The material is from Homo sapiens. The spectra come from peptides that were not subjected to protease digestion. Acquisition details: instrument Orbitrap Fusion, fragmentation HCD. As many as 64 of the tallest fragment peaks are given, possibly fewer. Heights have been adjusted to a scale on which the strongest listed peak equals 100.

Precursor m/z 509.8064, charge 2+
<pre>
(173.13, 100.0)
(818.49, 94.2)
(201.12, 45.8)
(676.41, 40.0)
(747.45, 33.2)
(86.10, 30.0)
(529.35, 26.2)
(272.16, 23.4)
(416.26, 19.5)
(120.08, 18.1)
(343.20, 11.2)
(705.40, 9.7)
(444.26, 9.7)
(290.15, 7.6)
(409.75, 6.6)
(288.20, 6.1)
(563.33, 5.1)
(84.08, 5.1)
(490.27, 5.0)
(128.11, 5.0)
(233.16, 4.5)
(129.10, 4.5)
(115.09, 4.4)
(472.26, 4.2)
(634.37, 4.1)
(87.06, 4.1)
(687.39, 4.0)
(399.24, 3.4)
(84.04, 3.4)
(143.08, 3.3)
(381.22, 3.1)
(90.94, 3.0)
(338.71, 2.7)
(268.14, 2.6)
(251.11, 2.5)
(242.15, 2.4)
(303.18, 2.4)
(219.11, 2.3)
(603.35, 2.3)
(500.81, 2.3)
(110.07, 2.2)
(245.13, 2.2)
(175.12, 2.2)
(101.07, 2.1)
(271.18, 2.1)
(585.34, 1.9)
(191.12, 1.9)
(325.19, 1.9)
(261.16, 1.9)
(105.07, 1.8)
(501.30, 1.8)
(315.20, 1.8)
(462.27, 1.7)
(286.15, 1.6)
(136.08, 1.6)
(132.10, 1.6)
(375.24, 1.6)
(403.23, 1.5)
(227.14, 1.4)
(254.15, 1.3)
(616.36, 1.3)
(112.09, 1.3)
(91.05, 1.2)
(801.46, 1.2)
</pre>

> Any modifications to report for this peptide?
None.

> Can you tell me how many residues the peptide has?
It contains 9 residues.

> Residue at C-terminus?
Leucine or isoleucine, i.e. L/I.

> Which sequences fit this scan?
  SIAAFIQRL (0.99)

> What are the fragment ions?
m/z 173.13: a2
m/z 818.49: y7
m/z 201.12: b2
m/z 676.41: y5
m/z 747.45: y6
m/z 86.10: imm. L/I
m/z 529.35: y4
m/z 272.16: b3
m/z 416.26: y3
m/z 120.08: imm. F
m/z 343.20: b4
m/z 444.26: b8²⁺
m/z 290.15: internal AAF
m/z 409.75: y7²⁺
m/z 288.20: y2
m/z 490.27: b5
m/z 233.16: internal FI-CO
m/z 115.09: internal AA-CO
m/z 472.26: b5-H2O
m/z 399.24: y3-NH3
m/z 84.04: imm. Q-NH3
m/z 143.08: internal AA
m/z 338.71: y5²⁺
m/z 242.15: internal IQ
m/z 219.11: internal AF
m/z 603.35: b6
m/z 101.07: imm. Q
m/z 271.18: y2-NH3
m/z 585.34: b6-H2O
m/z 191.12: internal AF-CO
m/z 325.19: b4-H2O
m/z 261.16: internal FI
m/z 501.30: p-NH3²⁺
m/z 315.20: a4
m/z 462.27: a5
m/z 132.10: y1
m/z 403.23: internal IAAF
m/z 254.15: b3-H2O
m/z 112.09: imm. R-NH3
m/z 801.46: y7-NH3

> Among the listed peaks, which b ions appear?
b2, b3, b4, b5, b6 and b8.

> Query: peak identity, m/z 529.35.
Assignment for m/z 529.35: y4, i.e. the last 4 residues (IQRL), charge 1+.